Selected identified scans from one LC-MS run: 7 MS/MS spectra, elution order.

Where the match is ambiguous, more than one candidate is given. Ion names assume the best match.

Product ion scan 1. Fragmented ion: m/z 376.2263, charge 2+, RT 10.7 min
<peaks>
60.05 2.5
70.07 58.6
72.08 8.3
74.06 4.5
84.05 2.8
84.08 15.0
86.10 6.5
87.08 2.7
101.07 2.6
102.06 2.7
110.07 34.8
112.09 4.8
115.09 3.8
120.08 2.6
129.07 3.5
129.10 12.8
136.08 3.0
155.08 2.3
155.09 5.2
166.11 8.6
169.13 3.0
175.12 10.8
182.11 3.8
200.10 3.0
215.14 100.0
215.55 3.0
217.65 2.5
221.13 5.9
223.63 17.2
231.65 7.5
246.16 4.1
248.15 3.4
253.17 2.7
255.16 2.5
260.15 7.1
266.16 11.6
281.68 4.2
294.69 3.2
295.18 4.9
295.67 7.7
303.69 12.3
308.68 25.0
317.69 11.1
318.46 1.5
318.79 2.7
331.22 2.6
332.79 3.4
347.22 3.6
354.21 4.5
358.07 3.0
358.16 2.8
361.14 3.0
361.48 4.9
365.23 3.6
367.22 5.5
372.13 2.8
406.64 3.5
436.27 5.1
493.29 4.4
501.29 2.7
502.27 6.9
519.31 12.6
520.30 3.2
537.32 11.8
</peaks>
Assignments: 215.14 = y2 +PV, 266.16 = b2 +HK, 365.23 = b3 +V, 436.27 = b4 +A, 537.32 = b5 +T, 317.69 = b6²⁺ +P, 248.15 = b2-H2O, 347.22 = b3-H2O, 519.31 = b5-H2O, 260.15 = b5-H2O²⁺, 308.68 = b6-H2O²⁺, 367.22 = parent-H2O²⁺, 70.07 = imm(P), 72.08 = imm(V), 74.06 = imm(T), 84.08 = imm(K-NH3), 110.07 = imm(H)
Peptide call: HKVATPV (prob. 0.90)
Monoisotopic mass: 750.4388 Da | Measured neutral mass: 750.438 Da

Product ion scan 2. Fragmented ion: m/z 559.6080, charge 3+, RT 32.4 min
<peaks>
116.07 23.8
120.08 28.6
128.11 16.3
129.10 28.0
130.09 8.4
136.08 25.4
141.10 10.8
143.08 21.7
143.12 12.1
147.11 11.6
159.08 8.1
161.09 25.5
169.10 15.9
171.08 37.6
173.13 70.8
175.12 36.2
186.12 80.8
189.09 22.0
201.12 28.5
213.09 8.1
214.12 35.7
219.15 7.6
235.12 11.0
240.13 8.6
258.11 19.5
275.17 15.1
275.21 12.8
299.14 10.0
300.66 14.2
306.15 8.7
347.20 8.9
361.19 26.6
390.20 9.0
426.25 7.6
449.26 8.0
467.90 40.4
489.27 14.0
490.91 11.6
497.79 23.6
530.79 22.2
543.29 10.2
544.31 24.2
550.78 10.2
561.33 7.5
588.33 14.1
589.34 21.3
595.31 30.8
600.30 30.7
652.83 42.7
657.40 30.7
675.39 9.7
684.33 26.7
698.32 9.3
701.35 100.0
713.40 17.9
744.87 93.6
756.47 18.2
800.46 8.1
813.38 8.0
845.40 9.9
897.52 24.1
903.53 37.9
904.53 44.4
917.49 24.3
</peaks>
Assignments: 175.12 = y1 +R, 347.20 = y3 +AT, 589.34 = y5 +IE, 530.79 = y9²⁺, 595.31 = y10²⁺ +E, 652.83 = y11²⁺ +D, 701.35 = y12²⁺ +P, 467.90 = y12³⁺, 744.87 = y13²⁺ +S, 189.09 = b2 +ST, 171.08 = b2-H2O, 258.11 = b3-H2O, 161.09 = a2
Peptide call: STSPDEIRSDIEATR (prob. 0.99)
Monoisotopic mass: 1675.8013 Da | Measured neutral mass: 1675.802 Da

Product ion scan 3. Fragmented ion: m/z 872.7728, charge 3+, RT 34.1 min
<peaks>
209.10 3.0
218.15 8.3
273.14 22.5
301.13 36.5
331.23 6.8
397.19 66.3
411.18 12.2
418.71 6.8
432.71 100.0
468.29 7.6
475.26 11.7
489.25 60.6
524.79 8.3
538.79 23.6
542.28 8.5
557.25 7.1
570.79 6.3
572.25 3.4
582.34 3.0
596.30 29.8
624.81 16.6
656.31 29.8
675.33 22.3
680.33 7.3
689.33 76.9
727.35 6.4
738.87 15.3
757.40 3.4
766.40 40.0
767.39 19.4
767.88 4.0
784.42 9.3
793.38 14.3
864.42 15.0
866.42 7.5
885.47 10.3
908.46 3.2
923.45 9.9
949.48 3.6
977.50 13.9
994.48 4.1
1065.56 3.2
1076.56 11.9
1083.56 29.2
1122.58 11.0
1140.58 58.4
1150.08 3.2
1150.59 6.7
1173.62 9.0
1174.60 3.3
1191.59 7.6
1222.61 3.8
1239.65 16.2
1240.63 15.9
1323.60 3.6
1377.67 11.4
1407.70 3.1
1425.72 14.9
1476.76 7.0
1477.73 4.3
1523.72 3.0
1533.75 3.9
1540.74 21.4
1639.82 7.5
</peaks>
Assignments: 218.15 = y2 +AK, 331.23 = y3 +L, 468.29 = y4 +H, 582.34 = y5 +N, 784.42 = y6 +W[Oxidation], 885.47 = y7 +T, 1083.56 = y9 +PT, 542.28 = y9²⁺, 1140.58 = y10 +G, 570.79 = y10²⁺, 1239.65 = y11 +V, 1425.72 = y13 +GE, 1540.74 = y14 +D, 1639.82 = y15 +V, 301.13 = b2 +HY, 557.25 = b5 +QGA, 656.31 = b6 +V, 793.38 = b7 +H, 397.19 = b7²⁺, 864.42 = b8 +A, 432.71 = b8²⁺, 977.50 = b9 +L, 489.25 = b9²⁺, 1076.56 = b10 +V, 538.79 = b10²⁺, 1191.59 = b11 +D, 596.30 = b11²⁺, 624.81 = b12²⁺ +G, 1377.67 = b13 +E, 689.33 = b13²⁺, 738.87 = b14²⁺ +V, 1533.75 = b15 +G, 767.39 = b15²⁺, 866.42 = b17²⁺ +PT, 1065.56 = y9-H2O, 1122.58 = y10-H2O, 1222.61 = y11-NH3, 1407.70 = y13-H2O, 1523.72 = y14-NH3, 1150.08 = y22-NH3²⁺, 411.18 = b3-H2O, 680.33 = b13-H2O²⁺, 273.14 = a2, 209.10 = int. HA, 1150.59 = y22-NH3²⁺+i
Peptide call: HYQGAVHALVDGEVGPTTW[Oxidation]NHLAK (prob. 0.90)
Monoisotopic mass: 2615.2881 Da | Measured neutral mass: 2615.297 Da

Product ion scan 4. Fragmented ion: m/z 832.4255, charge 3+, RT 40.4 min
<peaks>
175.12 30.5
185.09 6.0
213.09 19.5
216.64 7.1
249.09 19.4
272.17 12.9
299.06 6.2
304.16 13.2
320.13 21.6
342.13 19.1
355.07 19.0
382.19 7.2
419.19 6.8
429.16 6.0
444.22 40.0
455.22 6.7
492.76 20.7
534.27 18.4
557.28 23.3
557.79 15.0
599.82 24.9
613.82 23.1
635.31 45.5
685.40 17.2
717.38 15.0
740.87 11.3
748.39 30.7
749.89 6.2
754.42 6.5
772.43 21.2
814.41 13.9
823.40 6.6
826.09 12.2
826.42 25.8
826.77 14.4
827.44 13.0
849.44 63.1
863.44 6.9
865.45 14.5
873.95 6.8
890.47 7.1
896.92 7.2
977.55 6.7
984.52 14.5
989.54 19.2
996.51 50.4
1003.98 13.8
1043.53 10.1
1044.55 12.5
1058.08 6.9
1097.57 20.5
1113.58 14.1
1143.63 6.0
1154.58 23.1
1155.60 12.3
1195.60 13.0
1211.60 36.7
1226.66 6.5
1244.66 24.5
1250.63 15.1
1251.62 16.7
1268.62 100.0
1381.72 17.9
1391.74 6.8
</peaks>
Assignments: 175.12 = y1 +R, 534.27 = y5, 635.31 = y6 +T, 748.39 = y7 +L, 849.44 = y8 +T, 996.51 = y9 +F, 1097.57 = y10 +T, 1154.58 = y11 +G, 1211.60 = y12 +G, 1268.62 = y13 +G, 1381.72 = y14 +L, 444.22 = b4, 685.40 = b6 +KI, 772.43 = b7 +S, 984.52 = b9 +PD, 492.76 = b9²⁺, 557.28 = b10²⁺ +E, 1226.66 = b11 +L, 613.82 = b11²⁺, 749.89 = b15²⁺, 823.40 = b16²⁺ +F, 1250.63 = y13-H2O, 896.92 = y18-NH3²⁺, 754.42 = b7-H2O, 740.87 = b15-H2O²⁺, 814.41 = b16-H2O²⁺, 826.09 = parent-H2O³⁺, 826.42 = parent-NH3³⁺, 185.09 = int. SP, 213.09 = int. PD, 342.13 = int. PDE, 429.16 = int. SPDE, 455.22 = int. PDEL
Peptide call: TRAN[Deamidated]KISPDELGGGTFTLTNTGSR selected as M+1 (prob. 0.90)
Monoisotopic mass: 2493.2459 Da | Measured neutral mass: 2494.255 Da (M+1 peak)

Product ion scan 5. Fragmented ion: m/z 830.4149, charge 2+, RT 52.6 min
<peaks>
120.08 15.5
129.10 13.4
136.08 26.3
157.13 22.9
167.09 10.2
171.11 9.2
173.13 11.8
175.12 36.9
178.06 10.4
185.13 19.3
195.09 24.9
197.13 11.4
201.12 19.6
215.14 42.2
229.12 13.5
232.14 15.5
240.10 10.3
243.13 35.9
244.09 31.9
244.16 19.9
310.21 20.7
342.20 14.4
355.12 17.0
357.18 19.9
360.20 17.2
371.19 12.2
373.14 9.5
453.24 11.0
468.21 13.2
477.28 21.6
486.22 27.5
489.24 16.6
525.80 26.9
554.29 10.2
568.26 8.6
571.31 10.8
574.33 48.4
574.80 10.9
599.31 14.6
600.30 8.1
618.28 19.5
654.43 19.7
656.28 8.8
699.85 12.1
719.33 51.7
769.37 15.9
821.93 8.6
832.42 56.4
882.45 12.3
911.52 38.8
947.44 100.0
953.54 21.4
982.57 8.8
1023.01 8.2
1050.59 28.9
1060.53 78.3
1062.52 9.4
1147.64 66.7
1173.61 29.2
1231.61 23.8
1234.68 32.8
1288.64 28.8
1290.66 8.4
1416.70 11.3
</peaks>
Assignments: 175.12 = y1 +R, 232.14 = y2 +G, 360.20 = y3 +Q, 489.24 = y4 +E, 618.28 = y5 +E, 719.33 = y6 +T, 832.42 = y7 +L, 947.44 = y8 +D, 1060.53 = y9 +L, 1173.61 = y10 +L, 1288.64 = y11 +D, 1416.70 = y12 +Q, 243.13 = b2 +LE, 371.19 = b3 +Q, 486.22 = b4 +D, 599.31 = b5 +L, 699.85 = y12-H2O²⁺, 468.21 = b4-H2O, 215.14 = a2, 571.31 = a5, 201.12 = int. DL-CO, 229.12 = int. DL, 244.09 = int. QD, 342.20 = int. DLL, 355.12 = int. EQD-H2O, 357.18 = int. QDL, 373.14 = int. EQD
Peptide call: LEQDLLDLTEEQGR selected as M+1 (prob. 0.99)
Monoisotopic mass: 1657.8159 Da | Measured neutral mass: 1658.815 Da (M+1 peak)

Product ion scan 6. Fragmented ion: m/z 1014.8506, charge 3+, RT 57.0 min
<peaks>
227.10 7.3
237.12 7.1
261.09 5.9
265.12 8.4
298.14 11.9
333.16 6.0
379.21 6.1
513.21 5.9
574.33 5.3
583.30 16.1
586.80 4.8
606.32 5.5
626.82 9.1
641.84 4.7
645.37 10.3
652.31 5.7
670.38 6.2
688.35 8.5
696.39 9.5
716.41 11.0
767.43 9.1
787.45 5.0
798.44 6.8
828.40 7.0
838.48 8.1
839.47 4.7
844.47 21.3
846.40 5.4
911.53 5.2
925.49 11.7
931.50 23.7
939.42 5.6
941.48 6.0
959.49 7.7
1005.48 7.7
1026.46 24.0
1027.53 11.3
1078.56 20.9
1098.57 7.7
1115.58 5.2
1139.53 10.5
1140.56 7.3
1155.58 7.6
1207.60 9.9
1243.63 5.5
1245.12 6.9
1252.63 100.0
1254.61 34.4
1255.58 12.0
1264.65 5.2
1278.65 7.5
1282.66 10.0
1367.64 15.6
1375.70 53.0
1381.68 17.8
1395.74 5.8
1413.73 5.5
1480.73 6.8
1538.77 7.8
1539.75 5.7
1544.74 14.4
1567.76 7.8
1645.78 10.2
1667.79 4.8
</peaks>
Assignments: 379.21 = y3 +GFR, 583.30 = y5 +GF, 696.39 = y6 +L, 767.43 = y7 +A, 925.49 = y9 +SA, 1155.58 = y11 +ET, 1252.63 = y12 +P, 626.82 = y12²⁺, 1381.68 = y13 +E, 1544.74 = y14 +Y, 1645.78 = y15 +T, 670.38 = b6, 798.44 = b7 +Q, 911.53 = b8 +L, 606.32 = b11²⁺ +NDA, 1282.66 = b12 +A, 641.84 = b12²⁺, 1395.74 = b13 +L, 1264.65 = b12-H2O
Peptide call: EALDKLQLNDAALTYEPETSAALGFGFR selected as M+2 (prob. 0.99)
Monoisotopic mass: 3039.5189 Da | Measured neutral mass: 3041.530 Da (M+2 peak)

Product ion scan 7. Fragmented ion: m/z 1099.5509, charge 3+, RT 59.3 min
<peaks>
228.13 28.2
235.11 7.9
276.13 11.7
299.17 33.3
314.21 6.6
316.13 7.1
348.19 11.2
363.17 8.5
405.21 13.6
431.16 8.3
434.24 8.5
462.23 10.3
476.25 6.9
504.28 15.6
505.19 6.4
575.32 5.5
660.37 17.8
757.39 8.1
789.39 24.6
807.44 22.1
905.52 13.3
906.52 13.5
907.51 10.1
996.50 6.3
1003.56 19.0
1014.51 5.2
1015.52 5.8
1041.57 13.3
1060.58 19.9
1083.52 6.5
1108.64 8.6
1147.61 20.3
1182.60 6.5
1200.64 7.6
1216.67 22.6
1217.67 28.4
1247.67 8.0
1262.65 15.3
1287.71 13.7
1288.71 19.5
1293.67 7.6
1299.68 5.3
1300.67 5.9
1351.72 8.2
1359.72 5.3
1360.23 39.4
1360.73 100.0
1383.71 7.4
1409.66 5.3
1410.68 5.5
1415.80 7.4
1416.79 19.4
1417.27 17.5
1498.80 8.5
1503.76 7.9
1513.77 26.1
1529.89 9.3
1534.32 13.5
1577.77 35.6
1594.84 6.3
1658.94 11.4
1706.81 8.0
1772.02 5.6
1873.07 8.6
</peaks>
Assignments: 405.21 = y3 +TER, 504.28 = y4 +V, 660.37 = y6 +GV, 807.44 = y7 +F, 1003.56 = y9 +PV, 1060.58 = y10 +G, 1147.61 = y11 +S, 1262.65 = y12 +D, 1577.77 = y15 +PAM[Oxidation], 789.39 = y15²⁺, 1706.81 = y16 +E, 314.21 = b3 +TVL, 1014.51 = b11, 1513.77 = y15-CH4SO, 757.39 = y15-CH4SO²⁺, 996.50 = b11-H2O, 1083.52 = b12-H2O, 1182.60 = b13-H2O, 316.13 = int. PAM[Oxidation], 431.16 = int. PAM[Oxidation]D, 462.23 = int. SVFQ, 1015.52 = b11+i
Peptide call: TVLAGDDLTGASVFQIEPAM[Oxidation]DSGPVFGVVTER selected as M+2 (prob. 0.90)
Monoisotopic mass: 3293.6126 Da | Measured neutral mass: 3295.631 Da (M+2 peak)

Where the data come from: Species of origin: Frankia alni ACN14a. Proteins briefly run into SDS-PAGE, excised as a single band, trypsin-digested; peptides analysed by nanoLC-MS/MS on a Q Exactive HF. Conditions of this sample: strain: ACN14a. The enzyme used for digestion was trypsin.